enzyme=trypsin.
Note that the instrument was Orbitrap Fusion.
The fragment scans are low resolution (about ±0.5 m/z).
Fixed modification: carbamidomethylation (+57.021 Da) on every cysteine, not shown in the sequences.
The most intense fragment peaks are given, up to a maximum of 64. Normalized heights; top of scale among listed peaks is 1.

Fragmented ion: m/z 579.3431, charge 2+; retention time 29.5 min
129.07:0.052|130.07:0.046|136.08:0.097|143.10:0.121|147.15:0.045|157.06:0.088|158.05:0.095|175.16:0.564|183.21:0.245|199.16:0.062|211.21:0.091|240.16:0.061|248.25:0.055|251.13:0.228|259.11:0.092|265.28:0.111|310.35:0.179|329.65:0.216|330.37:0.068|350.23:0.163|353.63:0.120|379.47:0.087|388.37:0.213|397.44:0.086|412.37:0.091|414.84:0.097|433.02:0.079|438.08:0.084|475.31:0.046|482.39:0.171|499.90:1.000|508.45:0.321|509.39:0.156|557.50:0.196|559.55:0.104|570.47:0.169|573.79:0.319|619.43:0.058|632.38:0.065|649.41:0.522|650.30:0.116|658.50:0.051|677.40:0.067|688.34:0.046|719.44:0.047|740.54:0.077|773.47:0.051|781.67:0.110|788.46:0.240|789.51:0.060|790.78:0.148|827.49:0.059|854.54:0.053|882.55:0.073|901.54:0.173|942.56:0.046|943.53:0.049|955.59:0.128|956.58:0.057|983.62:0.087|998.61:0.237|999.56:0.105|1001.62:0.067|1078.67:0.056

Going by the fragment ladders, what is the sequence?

Charge 2+ and m/z 579.3431 put the neutral mass of the precursor at 1156.672 Da.

Take a proton (1.007) as the start and read the b series from the N-terminus:
b2 143.10: +142.09 = maybe A + A
b3 240.16: +97.06 = P
b5 509.39: +269.23 = possibly L/I + R
b7 719.44: +210.05 = possibly L/I + P
b8 882.55: +163.11 = Y
b9 983.62: +101.07 = T
From the last b ion to the whole peptide (MH+, less water): 156.05 = R

Result: <142.09>P<269.23><210.05>YTR, incomplete where a mass is shown.

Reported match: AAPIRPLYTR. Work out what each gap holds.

142.09: AA, 142.074 by calculation
269.23: IR, 269.185 by calculation
210.05: PL, 210.137 by calculation
Peptide mass: 1156.672 Da (calculated).

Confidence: confident, 99%
Matched peaks: 175.16 (y1) | 649.41 (y5) | 508.45 (y8++) | 143.10 (b2) | 240.16 (b3) | 509.39 (b5) | 719.44 (b7) | 882.55 (b8) | 983.62 (b9) | 157.06 (y1-H2O) | 158.05 (y1-NH3) | 259.11 (y2-NH3) | 632.38 (y5-NH3) | 788.46 (y6-NH3) | 901.54 (y7-NH3) | 998.61 (y8-NH3) | 854.54 (a8) | 955.59 (a9) | 570.47 (precursor-H2O++) | 136.08 (immonium Y) | 650.30 (y5 isotope) | 789.51 (y6-NH3 isotope) | 999.56 (y8-NH3 isotope)